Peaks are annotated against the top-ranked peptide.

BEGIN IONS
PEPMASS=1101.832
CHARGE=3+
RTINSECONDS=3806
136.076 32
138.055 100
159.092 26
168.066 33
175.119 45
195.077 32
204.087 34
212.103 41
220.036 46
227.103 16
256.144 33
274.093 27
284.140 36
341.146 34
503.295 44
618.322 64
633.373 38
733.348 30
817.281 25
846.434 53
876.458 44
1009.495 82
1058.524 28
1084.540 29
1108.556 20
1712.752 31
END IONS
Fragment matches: 175.119 y1; 503.295 y4; 618.322 y5; 733.348 y6; 846.434 y7; 1009.495 y8; 1108.556 y9; 1712.752 y14; 212.103 b2; 341.146 b3; 195.077 b2-NH3; 227.103 PE internal; 256.144 PW-CO internal; 284.140 PW internal; 817.281 PWC(+57.02)EED internal; 136.076 imm Y; 159.092 imm W
Peptide candidates:
- NPETDTYILFNPWC(+57.02)EEDAVYLDDAKER, 90%
PTMs: carbamidomethylation on C14
Intensity explained: 63%
Bonds covered: 10 of 26
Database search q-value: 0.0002
Protein: Coagulation factor XIII A chain (F13A1, F6UZI2)
Residues: 176-202
Taxon: Equus caballus
Residues whose order the peaks leave open: N1-P2, T4-W13, C14-A18, A24-E26

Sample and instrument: Sample organism: Equus caballus. Experimental condition: material: synovial fluid; health: osteochondrosis; extract: ProteoMiner low-abundance protein enrichment, on-bead tryptic digest. The digest was prepared with trypsin. Mass spectrometer: Q Exactive.